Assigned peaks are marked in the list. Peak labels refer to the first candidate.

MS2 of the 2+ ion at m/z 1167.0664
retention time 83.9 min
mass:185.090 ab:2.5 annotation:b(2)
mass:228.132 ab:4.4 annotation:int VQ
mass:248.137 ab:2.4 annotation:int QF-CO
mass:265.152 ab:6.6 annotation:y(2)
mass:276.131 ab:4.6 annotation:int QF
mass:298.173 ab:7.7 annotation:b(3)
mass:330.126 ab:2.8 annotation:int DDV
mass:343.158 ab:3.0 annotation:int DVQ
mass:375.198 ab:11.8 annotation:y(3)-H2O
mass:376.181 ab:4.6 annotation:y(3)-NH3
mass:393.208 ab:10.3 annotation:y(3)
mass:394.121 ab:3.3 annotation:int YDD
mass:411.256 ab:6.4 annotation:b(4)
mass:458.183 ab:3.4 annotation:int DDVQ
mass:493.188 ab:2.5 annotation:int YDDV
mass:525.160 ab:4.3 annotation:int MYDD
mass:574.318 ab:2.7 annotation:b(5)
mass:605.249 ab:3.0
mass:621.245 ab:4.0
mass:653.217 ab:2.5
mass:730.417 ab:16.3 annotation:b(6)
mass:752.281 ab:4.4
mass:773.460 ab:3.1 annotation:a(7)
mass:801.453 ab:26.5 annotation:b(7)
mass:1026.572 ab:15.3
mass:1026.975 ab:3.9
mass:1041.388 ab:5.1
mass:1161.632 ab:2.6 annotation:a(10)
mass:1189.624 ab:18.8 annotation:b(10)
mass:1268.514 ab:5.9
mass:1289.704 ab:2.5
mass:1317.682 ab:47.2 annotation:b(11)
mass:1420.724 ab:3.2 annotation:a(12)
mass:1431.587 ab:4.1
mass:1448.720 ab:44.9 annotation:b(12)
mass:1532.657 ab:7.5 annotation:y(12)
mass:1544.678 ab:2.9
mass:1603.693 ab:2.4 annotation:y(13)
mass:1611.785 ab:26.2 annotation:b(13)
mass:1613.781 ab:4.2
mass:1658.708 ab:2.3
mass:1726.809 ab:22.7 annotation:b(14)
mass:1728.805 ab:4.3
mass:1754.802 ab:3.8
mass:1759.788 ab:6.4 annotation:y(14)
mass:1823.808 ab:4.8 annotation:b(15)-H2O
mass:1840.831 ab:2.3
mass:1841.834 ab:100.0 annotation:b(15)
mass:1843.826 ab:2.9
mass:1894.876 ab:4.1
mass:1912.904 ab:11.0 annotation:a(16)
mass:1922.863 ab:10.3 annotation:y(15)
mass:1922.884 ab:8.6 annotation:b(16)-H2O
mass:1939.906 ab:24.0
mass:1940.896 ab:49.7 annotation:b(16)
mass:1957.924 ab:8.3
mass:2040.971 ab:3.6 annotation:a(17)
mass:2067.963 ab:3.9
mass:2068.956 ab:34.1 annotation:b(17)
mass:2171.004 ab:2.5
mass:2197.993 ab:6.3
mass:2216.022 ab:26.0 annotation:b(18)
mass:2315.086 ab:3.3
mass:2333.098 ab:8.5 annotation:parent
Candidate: SPLLYRAPQYQMYDDVQFV
P(correct): 0.99
Next best: none close
Mods: none | Chemical formula: C108H157N25O31S | Precursor error: -0.7 ppm | Intensity explained: 82% | Backbone bonds with an ion: 15 of 18 | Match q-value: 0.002 | Observed mass: 2332.118 Da | Residues the ladder does not order: S1-P2, P8-Y10

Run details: Biological source: Caenorhabditis elegans. Enzyme field: none; sample not digested. Analysis was carried out on Q Exactive.